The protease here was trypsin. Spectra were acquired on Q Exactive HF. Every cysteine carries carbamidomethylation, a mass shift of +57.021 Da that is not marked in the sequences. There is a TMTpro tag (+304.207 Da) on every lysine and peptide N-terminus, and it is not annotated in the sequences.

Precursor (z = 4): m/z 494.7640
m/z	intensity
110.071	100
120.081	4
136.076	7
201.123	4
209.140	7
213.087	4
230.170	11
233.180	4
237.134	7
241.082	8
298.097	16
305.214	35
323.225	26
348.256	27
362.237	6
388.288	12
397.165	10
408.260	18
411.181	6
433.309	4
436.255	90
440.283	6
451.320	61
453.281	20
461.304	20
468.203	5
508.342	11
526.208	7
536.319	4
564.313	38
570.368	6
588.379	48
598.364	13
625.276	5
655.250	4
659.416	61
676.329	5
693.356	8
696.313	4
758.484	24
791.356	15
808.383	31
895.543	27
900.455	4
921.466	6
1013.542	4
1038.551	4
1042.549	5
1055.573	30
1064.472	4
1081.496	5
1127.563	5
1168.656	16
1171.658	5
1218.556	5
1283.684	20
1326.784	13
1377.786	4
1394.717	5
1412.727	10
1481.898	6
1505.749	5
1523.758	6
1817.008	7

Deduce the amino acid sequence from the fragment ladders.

The precursor at m/z 494.7640 with charge 4+ has a neutral mass of 1975.027 Da.

y series, C-terminal end first, starting from the mass of water plus a proton (19.018):
y1 451.320: +432.302 = K(+304.21)
y2 588.379: +137.059 = H
y3 659.416: +71.037 = A
y4 758.484: +99.068 = V
y5 895.543: +137.059 = H
y6 1055.573: +160.030 = C(+57.02)
y7 1168.656: +113.083 = L/I
y8 1283.684: +115.028 = D
y9 1412.727: +129.043 = E
End of the y ladder to MH+: 563.31 = perhaps C(+57.02) + V, or M + Q, after taking off the terminal +304.21 (order unknown)

b ions read from the N-terminal end; the starting point is a proton (1.007):
b1 436.255: +435.248 = M with the terminal +304.21
b2 564.313: +128.058 = Q
b3 693.356: +129.043 = E
b4 808.383: +115.027 = D
b5 921.466: +113.083 = L/I
b6 1081.496: +160.030 = C(+57.02)
b7 1218.556: +137.060 = H

Answer: the peptide is MQEDLCHVAHK, with calculated mass 1975.026 Da. Note that the steps do not separate L from I.

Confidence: 99%
Peak identities:
110.071: imm. H
209.140: int(HV-CO)
237.134: int(HV)
298.097: int(CH)
305.214: whole tag
397.165: int(CHV)
408.260: a1
411.181: int(LCH)
433.309: y1-H2O
436.255: b1
451.320: y1
468.203: int(CHVA)
526.208: int(DLCH)
536.319: a2
564.313: b2
570.368: y2-H2O
588.379: y2
659.416: y3
676.329: b3-NH3
693.356: b3
758.484: y4
791.356: b4-NH3
808.383: b4
895.543: y5
921.466: b5
1038.551: y6-NH3
1055.573: y6
1064.472: b6-NH3
1081.496: b6
1168.656: y7
1218.556: b7
1283.684: y8
1394.717: y9-H2O
1412.727: y9
1523.758: y10-NH3